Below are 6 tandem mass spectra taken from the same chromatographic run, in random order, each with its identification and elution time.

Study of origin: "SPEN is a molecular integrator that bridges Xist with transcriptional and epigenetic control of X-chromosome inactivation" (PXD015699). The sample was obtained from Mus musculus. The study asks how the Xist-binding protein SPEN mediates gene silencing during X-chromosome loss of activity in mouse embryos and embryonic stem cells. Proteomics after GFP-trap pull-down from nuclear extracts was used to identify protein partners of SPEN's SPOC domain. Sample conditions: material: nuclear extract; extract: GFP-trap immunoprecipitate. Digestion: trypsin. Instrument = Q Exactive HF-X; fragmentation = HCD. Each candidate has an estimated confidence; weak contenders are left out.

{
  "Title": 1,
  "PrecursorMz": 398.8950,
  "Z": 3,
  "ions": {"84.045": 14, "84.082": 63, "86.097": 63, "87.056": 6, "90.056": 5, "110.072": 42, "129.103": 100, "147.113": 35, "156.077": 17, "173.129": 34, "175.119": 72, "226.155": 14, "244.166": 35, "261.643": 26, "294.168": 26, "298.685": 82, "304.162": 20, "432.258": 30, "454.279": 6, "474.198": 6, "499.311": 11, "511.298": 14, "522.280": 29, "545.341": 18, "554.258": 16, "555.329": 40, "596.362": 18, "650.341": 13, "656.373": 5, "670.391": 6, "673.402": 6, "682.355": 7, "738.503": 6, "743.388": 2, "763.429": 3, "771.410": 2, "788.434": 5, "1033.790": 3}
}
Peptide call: RHIDQLKER [99%]
Identified fragments: 84.045 [immonium E-18], 84.082 [immonium K-17], 86.097 [immonium L/I], 110.072 [immonium H], 175.119 [y1], 261.643 [b4(2+)], 294.168 [b2], 304.162 [y2], 432.258 [y3], 522.280 [b4], 545.341 [y4], 650.341 [b5], 656.373 [y5-17], 673.402 [y5], 763.429 [b6], 771.410 [y6-17], 788.434 [y6]
RT: 17.9 min

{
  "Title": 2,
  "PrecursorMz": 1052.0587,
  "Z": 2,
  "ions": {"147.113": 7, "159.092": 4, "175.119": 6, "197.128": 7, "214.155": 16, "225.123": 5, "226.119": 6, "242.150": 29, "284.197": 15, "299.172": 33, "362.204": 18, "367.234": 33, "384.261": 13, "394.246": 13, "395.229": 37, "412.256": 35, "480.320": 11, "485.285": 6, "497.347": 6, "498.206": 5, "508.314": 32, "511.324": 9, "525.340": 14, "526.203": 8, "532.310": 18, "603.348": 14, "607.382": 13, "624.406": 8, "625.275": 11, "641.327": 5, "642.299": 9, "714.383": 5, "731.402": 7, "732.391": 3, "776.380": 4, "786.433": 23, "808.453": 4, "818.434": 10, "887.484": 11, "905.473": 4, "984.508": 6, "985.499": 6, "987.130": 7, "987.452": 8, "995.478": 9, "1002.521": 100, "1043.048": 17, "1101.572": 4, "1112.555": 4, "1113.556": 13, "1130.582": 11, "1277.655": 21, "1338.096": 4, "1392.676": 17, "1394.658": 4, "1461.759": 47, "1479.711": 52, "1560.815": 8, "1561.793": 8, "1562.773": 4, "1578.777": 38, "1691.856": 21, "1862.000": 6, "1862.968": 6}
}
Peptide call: QLGIIVSDFQPSSQAGLSQK [99%]
Identified fragments: 147.113 [y1], 214.155 [a2], 225.123 [b2-17], 226.119 [int QP], 242.150 [b2], 284.197 [int LGI], 299.172 [b3], 362.204 [y3], 384.261 [a4], 394.246 [b4-18], 395.229 [b4-17], 412.256 [b4], 497.347 [a5], 508.314 [b5-17], 525.340 [b5], 532.310 [y5], 603.348 [y6], 607.382 [b6-17], 624.406 [b6], 714.383 [y7-17], 731.402 [y7], 808.453 [b8-18], 818.434 [y8], 905.473 [y9], 984.508 [y10-18], 985.499 [y10-17], 1002.521 [y10], 1043.048 [precursor-18(2+)], 1113.556 [y11-17], 1130.582 [y11], 1277.655 [y12], 1392.676 [y13], 1479.711 [y14], 1578.777 [y15], 1691.856 [y16]
RT: 71.7 min

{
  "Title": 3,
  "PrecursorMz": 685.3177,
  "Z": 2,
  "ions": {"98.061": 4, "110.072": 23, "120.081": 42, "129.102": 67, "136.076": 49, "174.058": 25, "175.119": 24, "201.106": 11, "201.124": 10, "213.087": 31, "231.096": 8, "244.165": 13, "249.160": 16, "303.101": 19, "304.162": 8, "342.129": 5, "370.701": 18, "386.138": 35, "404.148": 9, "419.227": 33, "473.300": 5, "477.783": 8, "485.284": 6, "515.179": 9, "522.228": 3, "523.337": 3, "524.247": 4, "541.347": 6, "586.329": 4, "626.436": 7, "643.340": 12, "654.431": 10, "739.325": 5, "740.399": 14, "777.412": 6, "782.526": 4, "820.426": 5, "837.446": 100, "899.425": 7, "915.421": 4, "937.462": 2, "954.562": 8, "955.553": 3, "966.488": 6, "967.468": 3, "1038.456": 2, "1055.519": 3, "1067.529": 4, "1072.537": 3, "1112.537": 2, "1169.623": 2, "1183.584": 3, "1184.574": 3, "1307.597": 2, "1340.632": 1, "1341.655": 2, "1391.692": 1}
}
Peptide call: (+42.01)-METEPPPLEER [99%]
Identified fragments: 174.058 [b1], 175.119 [y1], 213.087 [int ET-18], 231.096 [int ET], 303.101 [b2], 304.162 [y2], 370.701 [y6(2+)], 386.138 [b3-18], 404.148 [b3], 419.227 [y7(2+)], 515.179 [b4-18], 643.340 [y5], 740.399 [y6], 820.426 [y7-17], 837.446 [y7], 966.488 [y8], 1067.529 [y9]
RT: 66.0 min

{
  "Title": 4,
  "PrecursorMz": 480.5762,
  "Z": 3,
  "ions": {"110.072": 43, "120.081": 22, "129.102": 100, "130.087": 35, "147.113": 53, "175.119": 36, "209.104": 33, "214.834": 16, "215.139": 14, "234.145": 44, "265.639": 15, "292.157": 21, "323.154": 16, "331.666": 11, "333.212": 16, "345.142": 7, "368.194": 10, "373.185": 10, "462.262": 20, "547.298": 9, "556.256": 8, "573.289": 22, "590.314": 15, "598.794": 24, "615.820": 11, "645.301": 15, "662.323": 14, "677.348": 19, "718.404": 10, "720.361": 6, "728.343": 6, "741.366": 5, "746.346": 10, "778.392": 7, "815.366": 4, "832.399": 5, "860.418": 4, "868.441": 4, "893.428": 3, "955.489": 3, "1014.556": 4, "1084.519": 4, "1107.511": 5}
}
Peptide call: KRFDDTSQEVSK [99%]
Identified fragments: 120.081 [immonium F], 129.102 [y1-18], 130.087 [y1-17], 147.113 [y1], 234.145 [y2], 265.639 [b4-17(2+)], 323.154 [b5-17(2+)], 331.666 [b5(2+)], 333.212 [y3], 345.142 [int SQE], 373.185 [b6-18(2+)], 462.262 [y4], 547.298 [b4], 573.289 [y5-17], 590.314 [y5], 645.301 [b5-17], 662.323 [b5], 677.348 [y6], 720.361 [precursor(2+)], 746.346 [b6-17], 778.392 [y7], 832.399 [b7-18], 893.428 [y8], 1107.511 [b9]
RT: 19.9 min

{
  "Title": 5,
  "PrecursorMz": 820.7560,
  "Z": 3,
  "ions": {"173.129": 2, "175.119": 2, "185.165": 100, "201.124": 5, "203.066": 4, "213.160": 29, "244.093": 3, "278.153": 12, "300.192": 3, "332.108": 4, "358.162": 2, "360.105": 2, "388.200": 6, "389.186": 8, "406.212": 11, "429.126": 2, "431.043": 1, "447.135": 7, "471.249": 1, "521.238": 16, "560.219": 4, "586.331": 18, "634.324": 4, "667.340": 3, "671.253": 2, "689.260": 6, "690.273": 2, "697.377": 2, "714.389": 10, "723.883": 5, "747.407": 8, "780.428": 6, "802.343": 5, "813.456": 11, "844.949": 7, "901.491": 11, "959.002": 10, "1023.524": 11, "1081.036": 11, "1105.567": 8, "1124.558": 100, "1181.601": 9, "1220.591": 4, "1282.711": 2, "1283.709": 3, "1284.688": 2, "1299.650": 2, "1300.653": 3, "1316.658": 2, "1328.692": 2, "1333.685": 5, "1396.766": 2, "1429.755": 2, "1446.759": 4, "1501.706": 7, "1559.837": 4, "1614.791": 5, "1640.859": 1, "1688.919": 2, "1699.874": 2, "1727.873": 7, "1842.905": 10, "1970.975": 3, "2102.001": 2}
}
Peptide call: VISDEDLELLLDRSDLIDQMK [99%]
Identified fragments: 173.129 [int IS-28], 185.165 [a2], 201.124 [int IS], 203.066 [int SD], 213.160 [b2], 244.093 [int DQ], 278.153 [y2], 300.192 [b3], 332.108 [int SDE], 358.162 [int EDL], 360.105 [int DED], 388.200 [y3-18], 389.186 [y3-17], 406.212 [y3], 447.135 [int SDED], 521.238 [y4], 634.324 [y5], 667.340 [y11(2+)], 723.883 [y12(2+)], 747.407 [y6], 780.428 [y13(2+)], 844.949 [y14(2+)], 901.491 [y15(2+)], 959.002 [y16(2+)], 1023.524 [y17(2+)], 1081.036 [y18(2+)], 1105.567 [y9], 1124.558 [y19(2+)], 1220.591 [y10], 1316.658 [y11-17], 1333.685 [y11], 1446.759 [y12], 1559.837 [y13]
RT: 92.5 min

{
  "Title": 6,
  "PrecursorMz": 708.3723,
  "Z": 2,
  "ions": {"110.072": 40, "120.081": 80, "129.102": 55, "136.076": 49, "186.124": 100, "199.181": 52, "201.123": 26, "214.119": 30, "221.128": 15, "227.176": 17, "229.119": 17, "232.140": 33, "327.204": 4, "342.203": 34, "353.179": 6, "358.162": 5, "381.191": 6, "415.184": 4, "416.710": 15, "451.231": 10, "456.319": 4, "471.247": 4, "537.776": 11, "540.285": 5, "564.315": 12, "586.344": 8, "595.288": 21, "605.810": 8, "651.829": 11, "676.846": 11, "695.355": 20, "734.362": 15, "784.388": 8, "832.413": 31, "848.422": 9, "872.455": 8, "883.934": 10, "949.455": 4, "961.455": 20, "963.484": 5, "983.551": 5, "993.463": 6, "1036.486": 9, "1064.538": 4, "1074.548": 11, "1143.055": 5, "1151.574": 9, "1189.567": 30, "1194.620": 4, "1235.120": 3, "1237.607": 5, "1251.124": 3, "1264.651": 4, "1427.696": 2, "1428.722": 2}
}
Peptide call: LIDLEHMLFER [99%]
Identified fragments: 110.072 [immonium H], 120.081 [immonium F], 199.181 [a2], 201.123 [int ID-28], 227.176 [b2], 229.119 [int ID], 342.203 [b3], 358.162 [int DLE], 416.710 [y6(2+)], 451.231 [y3], 471.247 [int IDLE], 537.776 [y8(2+)], 564.315 [y4], 595.288 [y9(2+)], 651.829 [y10(2+)], 695.355 [y5], 832.413 [y6], 961.455 [y7], 1074.548 [y8], 1189.567 [y9]
RT: 81.4 min